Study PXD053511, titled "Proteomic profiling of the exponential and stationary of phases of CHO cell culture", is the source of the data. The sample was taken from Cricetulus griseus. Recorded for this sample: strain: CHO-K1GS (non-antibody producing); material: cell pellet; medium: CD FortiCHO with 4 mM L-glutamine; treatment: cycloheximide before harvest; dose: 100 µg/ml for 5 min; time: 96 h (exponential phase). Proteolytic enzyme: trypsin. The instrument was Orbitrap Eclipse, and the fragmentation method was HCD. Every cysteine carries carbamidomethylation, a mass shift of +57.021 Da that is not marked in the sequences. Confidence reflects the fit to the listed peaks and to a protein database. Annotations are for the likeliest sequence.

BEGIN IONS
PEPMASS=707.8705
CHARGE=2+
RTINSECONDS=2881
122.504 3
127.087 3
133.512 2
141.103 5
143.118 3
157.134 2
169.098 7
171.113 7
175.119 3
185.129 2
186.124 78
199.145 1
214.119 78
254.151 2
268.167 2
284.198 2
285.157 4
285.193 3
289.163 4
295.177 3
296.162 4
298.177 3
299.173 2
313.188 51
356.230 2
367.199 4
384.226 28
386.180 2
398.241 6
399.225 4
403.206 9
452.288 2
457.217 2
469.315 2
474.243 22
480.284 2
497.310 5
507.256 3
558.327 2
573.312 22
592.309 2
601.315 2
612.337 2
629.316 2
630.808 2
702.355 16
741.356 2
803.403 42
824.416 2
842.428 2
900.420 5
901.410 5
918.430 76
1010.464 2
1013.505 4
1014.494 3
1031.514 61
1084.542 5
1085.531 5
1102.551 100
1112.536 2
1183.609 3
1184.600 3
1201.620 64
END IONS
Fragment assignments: 1102.551 = y10, 214.119 = b2, 186.124 = a2, 918.430 = y8, 1201.620 = y11, 1031.514 = y9, 313.188 = b3, 803.403 = y7, 384.226 = b4, 573.312 = y5, 474.243 = y4, 702.355 = y6, 403.206 = y3, 171.113 = internal VA, 900.420 = y8-H2O, 1084.542 = y10-H2O, 1085.531 = y10-NH3, 497.310 = b5, 901.410 = y8-NH3, 399.225 = internal VALD, 367.199 = b4-NH3, 1013.505 = y9-H2O, 285.157 = internal VAN, 289.163 = y2, 296.162 = b3-NH3, 175.119 = y1, 285.193 = a3, 1184.600 = y11-NH3, 295.177 = b3-H2O, 507.256 = y9-H2O++, 1014.494 = y9-NH3, 143.118 = internal VA-CO, 1183.609 = y11-H2O, 284.198 = internal VAL, 469.315 = a5, 157.134 = internal AL-CO, 592.309 = y11-H2O++, 356.230 = a4, 601.315 = y11++, 480.284 = b5-NH3, 824.416 = b8-H2O, 842.428 = b8, 185.129 = internal AL, 457.217 = y4-NH3, 386.180 = y3-NH3, 612.337 = b6, 199.145 = internal VV
Call: NVVALDTEVANNR
Estimated confidence: 99%
PTMs: none; Formula: C58H99N19O22; Precursor mass error: +3.7 ppm; Explained intensity: 94%; Bond coverage: 11 of 12; Neutral mass: 1413.726 Da